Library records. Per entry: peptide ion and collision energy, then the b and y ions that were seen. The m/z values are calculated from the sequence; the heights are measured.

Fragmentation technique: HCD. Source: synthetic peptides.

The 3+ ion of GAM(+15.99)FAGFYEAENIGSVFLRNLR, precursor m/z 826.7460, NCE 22
276.101 0.20 "b3" / 423.170 0.08 "b4" / 494.207 0.31 "b5" / 502.804 0.02 "y8^2" / 551.228 0.06 "b6" / 698.297 0.07 "b7" / 709.399 0.02 "y12^2" / 744.918 0.06 "y13^2" /
809.439 0.16 "y14^2" / 861.360 0.04 "b8" / 890.971 0.34 "y15^2" / 964.505 0.21 "y16^2" / 993.016 1.00 "y17^2" / 1028.534 0.43 "y18^2" / 1102.068 0.38 "y19^2"

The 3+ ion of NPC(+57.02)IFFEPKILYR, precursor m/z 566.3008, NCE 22
175.119 0.03 "y1" / 212.103 0.15 "b2" / 338.182 0.02 "y2" / 372.134 0.15 "b3" / 395.253 0.68 "y6^2" / 451.266 0.08 "y3" / 459.774 0.04 "y7^2" / 485.218 0.09 "b4" /
533.308 0.40 "y8^2" / 564.350 0.12 "y4" / 606.842 1.00 "y9^2" / 632.286 0.03 "b5" / 663.384 0.68 "y10^2" / 743.400 0.87 "y11^2" / 779.354 0.03 "b6" / 789.498 0.03 "y6" /
791.926 0.25 "y12^2" / 908.397 0.15 "b7"

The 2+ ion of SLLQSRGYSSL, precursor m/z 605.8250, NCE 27
132.102 0.20 "y1" / 201.123 0.76 "b2" / 219.134 0.38 "y2" / 306.166 0.13 "y3" / 314.207 0.25 "b3" / 442.266 0.05 "b4" / 496.762 0.11 "b9^2" / 505.767 0.36 "y9^2" /
540.278 0.08 "b10^2" / 562.309 0.04 "y10^2" / 682.352 0.10 "y6" / 685.399 0.09 "b6" / 742.421 0.03 "b7" / 769.384 0.62 "y7" / 897.442 1.00 "y8" / 905.484 0.34 "b8" /
992.516 0.43 "b9" / 1010.527 0.92 "y9" / 1079.548 0.19 "b10"